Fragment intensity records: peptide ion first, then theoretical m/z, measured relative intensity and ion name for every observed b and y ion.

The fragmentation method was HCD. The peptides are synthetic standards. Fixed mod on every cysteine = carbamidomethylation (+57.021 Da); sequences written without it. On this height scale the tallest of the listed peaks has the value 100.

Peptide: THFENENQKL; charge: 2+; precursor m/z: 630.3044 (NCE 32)
132.102 1 y1
239.114 100 b2
260.197 23 y2
379.659 1 b6^2
386.182 27 b3
388.255 4 y3
436.680 2 b7^2
500.710 1 b8^2
502.298 8 y4
515.225 13 b4
564.757 2 b9^2
579.781 17 y9^2
629.268 13 b5
631.341 3 y5
758.310 21 b6
872.353 20 b7
874.427 13 y7
1000.412 19 b8
1021.495 48 y8

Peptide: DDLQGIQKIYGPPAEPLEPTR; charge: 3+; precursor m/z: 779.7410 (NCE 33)
175.119 18 y1
231.061 14 b2
344.145 14 b3
356.703 15 y6^2
373.219 34 y3
472.204 5 b4
502.262 6 y4
505.269 16 y9^2
529.225 18 b5
553.796 60 y10^2
615.346 8 y5
642.309 20 b6
712.399 100 y6
770.368 13 b7
841.441 22 y7
912.479 18 y8
1009.531 71 y9
1011.547 27 b9
1106.584 25 y10
1163.605 35 y11
1231.632 10 b11
1326.669 27 y12
1328.684 7 b12

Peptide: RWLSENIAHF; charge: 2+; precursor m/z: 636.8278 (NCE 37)
166.086 24 y1
303.145 70 y2
343.188 3 b2
374.182 10 y3
393.698 3 b6^2
450.240 1 b7^2
456.272 8 b3
543.304 6 b4
554.288 4 b9^2
672.346 27 b5
786.389 100 b6
899.473 41 b7
930.468 3 y8
970.510 87 b8
1107.569 3 b9

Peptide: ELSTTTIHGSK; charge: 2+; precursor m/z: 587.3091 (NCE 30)
147.113 6 y1
234.145 3 y2
243.134 24 b2
291.166 24 y3
372.206 6 y7^2
422.730 9 y8^2
428.225 31 y4
466.246 27 y9^2
514.256 2 b10^2
522.788 7 y10^2
541.309 15 y5
642.357 32 y6
743.405 45 y7
844.452 33 y8
883.452 2 b8
931.484 100 y9

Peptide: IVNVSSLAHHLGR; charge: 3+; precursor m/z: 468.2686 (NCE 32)
175.119 5 y1
213.160 31 b2
232.140 12 y2
241.645 2 y4^2
310.175 10 y5^2
327.203 15 b3
345.224 13 y3
345.693 8 y6^2
402.235 7 y7^2
426.271 1 b4
445.751 16 y8^2
482.283 31 y4
489.267 72 y9^2
529.791 4 b10^2
538.802 33 y10^2
595.823 100 y11^2
600.335 1 b6
619.342 30 y5
645.357 29 y12^2
690.379 28 y6
803.464 10 y7
890.495 15 y8
977.528 42 y9
1058.574 1 b10
1076.596 2 y10

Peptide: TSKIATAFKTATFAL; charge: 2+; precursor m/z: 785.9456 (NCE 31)
132.102 10 y1
189.087 10 b2
203.139 26 y2
317.182 66 b3
350.207 11 y3
430.266 100 b4
451.255 4 y4
501.303 53 b5
522.292 2 y5
525.303 2 b10^2
560.822 5 b11^2
602.351 35 b6
611.346 10 b12^2
623.340 3 y6
673.388 24 b7
684.880 12 b13^2
691.906 15 y13^2
720.398 20 b14^2
735.422 2 y14^2
751.435 22 y7
820.456 23 b8
898.503 22 y8
948.551 8 b9
969.540 17 y9
1049.599 4 b10
1070.588 29 y10
1120.636 9 b11
1141.625 47 y11
1221.684 11 b12
1254.709 18 y12
1368.752 6 b13

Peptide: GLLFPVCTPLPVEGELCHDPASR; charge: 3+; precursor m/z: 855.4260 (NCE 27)
171.113 15 b2
175.119 2 y1
262.151 1 y2
284.197 100 b3
333.188 1 y3
341.667 1 y6^2
421.682 1 y7^2
430.241 35 y4
431.265 13 b4
478.224 1 y8^2
528.318 2 b5
542.746 1 y9^2
545.268 4 y5
571.256 2 y10^2
627.386 2 b6
635.778 1 y11^2
682.327 3 y6
733.838 15 y13^2
787.417 1 b7
790.380 2 y14^2
838.907 23 y15^2
842.357 3 y7
888.465 1 b8
889.431 10 y16^2
955.441 2 y8
969.446 16 y17^2
1018.980 5 y18^2
1067.506 65 y19^2
1068.019 76 b19^2
1084.484 1 y9
1141.041 6 y20^2
1197.583 1 y21^2
1270.548 2 y11
1369.616 1 y12
1466.669 9 y13
1579.753 1 y14
1676.806 5 y15
1777.854 1 y16

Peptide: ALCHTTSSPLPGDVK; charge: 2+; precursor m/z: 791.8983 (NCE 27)
147.113 14 y1
246.181 56 y2
482.218 18 b4
515.282 100 y5
583.266 31 b5
619.822 33 y12^2
684.313 13 b6
699.838 93 y13^2
725.419 24 y7
812.451 19 y8
858.377 16 b8
899.483 33 y9
1000.531 47 y10
1068.514 91 b10
1101.579 58 y11
1238.638 20 y12
1337.615 44 b13
1436.684 17 b14

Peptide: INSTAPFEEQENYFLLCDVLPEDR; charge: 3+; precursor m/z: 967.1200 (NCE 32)
175.119 20 y1
228.134 8 b2
290.146 15 y2
315.166 4 b3
487.251 11 b5
502.229 7 y8^2
516.241 100 y4
629.325 31 y5
728.394 21 y6
843.421 24 y7
860.415 3 b8
1003.451 47 y8
1116.535 34 y9
1229.620 19 y10
1360.602 4 b12
1376.688 10 y11
1523.665 3 b13
1653.794 3 y13

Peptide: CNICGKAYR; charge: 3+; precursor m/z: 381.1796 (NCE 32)
175.119 66 y1
269.161 4 y4^2
275.081 14 b2
297.672 22 y5^2
338.182 32 y2
377.687 100 y6^2
409.219 93 y3
434.229 20 y7^2
537.314 18 y4
594.336 72 y5
754.366 67 y6

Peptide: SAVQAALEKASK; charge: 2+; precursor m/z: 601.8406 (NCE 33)
147.113 8 y1
159.076 38 b2
234.145 12 y2
258.145 34 b3
305.182 13 y3
338.205 1 y6^2
373.724 2 y7^2
386.203 10 b4
409.243 2 y8^2
433.277 22 y4
457.241 10 b5
473.272 18 y9^2
522.806 33 y10^2
528.278 5 b6
558.325 7 y11^2
562.320 21 y5
641.362 4 b7
675.404 29 y6
746.441 61 y7
770.404 2 b8
817.478 100 y8
898.499 2 b9
945.536 54 y9
969.536 5 b10
1044.605 14 y10
1056.568 3 b11